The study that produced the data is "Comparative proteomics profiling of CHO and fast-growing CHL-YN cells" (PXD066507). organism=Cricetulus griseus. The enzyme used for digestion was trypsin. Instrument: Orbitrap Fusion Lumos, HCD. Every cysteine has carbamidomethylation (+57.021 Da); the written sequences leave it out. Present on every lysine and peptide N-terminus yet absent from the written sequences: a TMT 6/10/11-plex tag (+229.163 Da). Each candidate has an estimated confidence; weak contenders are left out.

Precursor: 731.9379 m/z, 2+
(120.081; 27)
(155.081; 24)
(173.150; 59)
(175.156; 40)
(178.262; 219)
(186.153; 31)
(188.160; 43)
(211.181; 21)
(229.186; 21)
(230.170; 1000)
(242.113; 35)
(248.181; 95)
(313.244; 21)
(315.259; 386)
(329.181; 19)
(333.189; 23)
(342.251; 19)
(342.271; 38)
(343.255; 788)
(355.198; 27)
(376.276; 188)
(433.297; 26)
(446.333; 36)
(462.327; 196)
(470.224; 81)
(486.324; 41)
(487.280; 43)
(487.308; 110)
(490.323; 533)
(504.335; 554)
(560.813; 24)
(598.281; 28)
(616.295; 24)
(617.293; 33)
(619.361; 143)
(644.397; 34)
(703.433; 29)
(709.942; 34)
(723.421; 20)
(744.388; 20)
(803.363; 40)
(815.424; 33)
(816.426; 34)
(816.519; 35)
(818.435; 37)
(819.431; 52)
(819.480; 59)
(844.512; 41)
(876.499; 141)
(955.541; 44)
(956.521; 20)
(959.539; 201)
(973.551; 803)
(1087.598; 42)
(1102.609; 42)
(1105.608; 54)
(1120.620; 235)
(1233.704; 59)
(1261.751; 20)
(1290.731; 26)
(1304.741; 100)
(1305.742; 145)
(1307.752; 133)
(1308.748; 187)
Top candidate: LFPGSLDQK, 99%
Mods: only the fixed ones; Formula: C62[13C]8H113N13[15N]2O18; Calculated mass: 1461.8597 Da; Matched intensity: 77%; Backbone bonds with an ion: 7 of 8; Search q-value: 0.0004; Observed mass: 1461.861 Da; Order not shown by the fragments: S5-L6
Identified fragments: y(1) = 376.276 | y(2) = 504.335 | y(3) = 619.361 | y(5) = 819.480 | y(6) = 876.499 | y(7) = 973.551 | y(7)^2 = 487.280 | y(8) = 1120.620 | y(8)^2 = 560.813 | b(1) = 343.255 | b(2) = 490.323 | b(4) = 644.397 | b(6) = 844.512 | b(7) = 959.539 | b(8) = 1087.598 | y(2)-H2O = 486.324 | y(2)-NH3 = 487.308 | y(7)-H2O = 955.541 | y(7)-NH3 = 956.521 | y(8)-H2O = 1102.609 | a(1) = 315.259 | a(2) = 462.327 | a(6) = 816.519 | precursor-NH3^2 = 723.421 | internal PG = 155.081 | internal PGS = 242.113 | internal PGSL = 355.198 | internal PGSLD = 470.224 | internal PGSLDQ = 598.281 | imm F = 120.081 | tag ion = 230.170